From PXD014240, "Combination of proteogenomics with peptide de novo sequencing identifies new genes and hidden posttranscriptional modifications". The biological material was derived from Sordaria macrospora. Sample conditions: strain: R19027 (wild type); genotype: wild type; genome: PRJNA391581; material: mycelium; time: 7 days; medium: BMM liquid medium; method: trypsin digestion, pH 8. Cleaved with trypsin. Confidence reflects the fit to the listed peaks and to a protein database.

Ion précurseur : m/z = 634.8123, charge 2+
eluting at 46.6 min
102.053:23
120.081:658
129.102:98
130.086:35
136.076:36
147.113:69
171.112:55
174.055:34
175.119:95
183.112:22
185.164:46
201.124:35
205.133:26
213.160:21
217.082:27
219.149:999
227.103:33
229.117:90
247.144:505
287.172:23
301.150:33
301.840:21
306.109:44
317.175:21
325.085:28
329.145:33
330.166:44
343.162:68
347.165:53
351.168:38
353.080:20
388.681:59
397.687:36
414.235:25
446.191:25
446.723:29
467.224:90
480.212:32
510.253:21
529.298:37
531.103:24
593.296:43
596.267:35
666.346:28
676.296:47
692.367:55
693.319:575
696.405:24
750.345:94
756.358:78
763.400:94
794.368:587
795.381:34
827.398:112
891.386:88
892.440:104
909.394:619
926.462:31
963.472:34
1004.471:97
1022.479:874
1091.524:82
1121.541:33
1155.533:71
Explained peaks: y1-H2O = 129.102 | y1-NH3 = 130.086 | imm Y = 136.076 | y1 = 147.113 | b2 = 171.112 | y3-CH4SO = 287.172 | b4 = 343.162 | y3 = 351.168 | y4 = 480.212 | y5-CH4SO = 529.298 | y5 = 593.296 | y6 = 756.358 | y7-CH4SO = 763.400 | y7 = 827.398 | y8 = 926.462 | y11 = 1155.533
Likeliest peptide: IGGDVAYLEGM[+15.9949]K
P(correct): 0.90
Theoretical neutral mass: 1267.6118 Da | Precursor error: -1.4 ppm | Bond coverage: 9 of 11 | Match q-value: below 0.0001 | Protein match: Phosphoribosylaminoimidazole carboxylase (SMACR_02914, A0A8S9A0F3) | Taxon: Sordaria macrospora | Precursor neutral mass: 1267.610 Da | Order taken from the database: G3-D4, G10-M11